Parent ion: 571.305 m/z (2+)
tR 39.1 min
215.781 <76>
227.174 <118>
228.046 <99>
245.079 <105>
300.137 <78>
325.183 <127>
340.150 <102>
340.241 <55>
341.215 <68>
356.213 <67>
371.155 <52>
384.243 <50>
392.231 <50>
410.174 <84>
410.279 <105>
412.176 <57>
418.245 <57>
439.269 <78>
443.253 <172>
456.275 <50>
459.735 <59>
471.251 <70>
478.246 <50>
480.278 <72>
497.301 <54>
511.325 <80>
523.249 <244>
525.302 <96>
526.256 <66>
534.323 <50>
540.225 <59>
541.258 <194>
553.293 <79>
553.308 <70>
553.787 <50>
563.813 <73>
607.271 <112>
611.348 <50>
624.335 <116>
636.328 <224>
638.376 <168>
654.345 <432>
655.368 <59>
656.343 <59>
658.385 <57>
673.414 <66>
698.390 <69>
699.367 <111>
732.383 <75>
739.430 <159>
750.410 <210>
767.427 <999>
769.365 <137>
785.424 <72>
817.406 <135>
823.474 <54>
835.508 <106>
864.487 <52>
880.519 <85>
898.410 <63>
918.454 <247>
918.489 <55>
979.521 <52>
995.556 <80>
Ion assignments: 227.174 b(2), 245.079 y(2)-NH3, 341.215 int NLL, 356.213 b(3), 443.253 b(4), 471.251 y(4)-NH3, 636.328 b(6)-H2O, 654.345 b(6), 699.367 y(6), 739.430 a(7), 750.410 b(7)-NH3, 767.427 b(7), 769.365 y(7)-NH3, 880.519 b(8), 898.410 y(8)-NH3
ID: LIESPNLLNE [confident]
Modifications: none
Elemental formula: C50H84N12O18
Theoretical neutral mass: 1140.6027 Da
Share of listed intensity explained: 42%
Bond coverage: 6 of 9
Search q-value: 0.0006
Protein: GT1-family glycosyltransferase (CCNA_00469, A0A0H3C3T2)
Protein positions: 359-368
Observed mass: 1140.595 Da
Peptide ends: one end was not made by the enzyme
Order taken from the database: P5-N6, N9-E10

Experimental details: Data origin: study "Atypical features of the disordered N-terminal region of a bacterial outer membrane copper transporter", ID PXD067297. Material from Caulobacter vibrioides NA1000 was analysed. Conditions of this sample: strain: NA1000; medium: PYE. Proteins were digested with trypsin. The instrument in this experiment was timsTOF Pro.